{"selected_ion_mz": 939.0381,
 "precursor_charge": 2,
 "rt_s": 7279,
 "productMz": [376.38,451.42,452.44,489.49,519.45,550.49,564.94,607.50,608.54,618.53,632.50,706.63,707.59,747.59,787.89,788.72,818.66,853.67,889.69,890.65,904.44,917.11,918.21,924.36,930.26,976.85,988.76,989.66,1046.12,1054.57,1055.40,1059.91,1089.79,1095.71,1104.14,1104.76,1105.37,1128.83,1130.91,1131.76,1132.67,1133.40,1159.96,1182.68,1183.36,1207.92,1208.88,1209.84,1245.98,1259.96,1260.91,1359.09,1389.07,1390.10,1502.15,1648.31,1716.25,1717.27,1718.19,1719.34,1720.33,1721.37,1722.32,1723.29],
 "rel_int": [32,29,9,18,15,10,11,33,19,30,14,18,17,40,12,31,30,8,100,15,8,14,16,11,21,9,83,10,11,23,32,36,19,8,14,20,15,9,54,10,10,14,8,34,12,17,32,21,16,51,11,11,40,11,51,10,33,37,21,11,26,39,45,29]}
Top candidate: [TMTpro]-ALEEAAVTGVLSLSGR
Assignment confidence: 99%
Modified residues: a TMTpro tag on the N-terminus | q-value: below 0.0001
Peak assignments:
- 376.38: b(1)
- 489.49: b(2)
- 519.45: y(5)
- 618.53: b(3)
- 632.50: y(6)
- 747.59: b(4)
- 788.72: y(8)
- 818.66: b(5)
- 889.69: y(9) or b(6)
- 930.26: precursor-H2O^2
- 988.76: y(10) or b(7)
- 1059.91: y(11)
- 1089.79: b(8)
- 1128.83: b(9)-H2O
- 1130.91: y(12)
- 1131.76: y(12) isotope
- 1245.98: b(10)
- 1259.96: y(13)
- 1260.91: y(13) isotope
- 1359.09: b(11)
- 1389.07: y(14)
- 1390.10: y(14) isotope
- 1502.15: y(15)

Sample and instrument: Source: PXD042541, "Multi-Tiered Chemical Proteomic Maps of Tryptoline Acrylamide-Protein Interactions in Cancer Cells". Biological source: Homo sapiens. Human cancer cells treated with alkynylated stereoprobes; labelled proteins enriched and analysed by multiplexed chemoproteomic LC-MS/MS on Orbitrap Fusion/Eclipse. Sample conditions: strain: Ramos; material: cells. Proteolytic enzyme: trypsin. Fragmentation was done with CID. The fragment scans are low resolution (about ±0.5 m/z).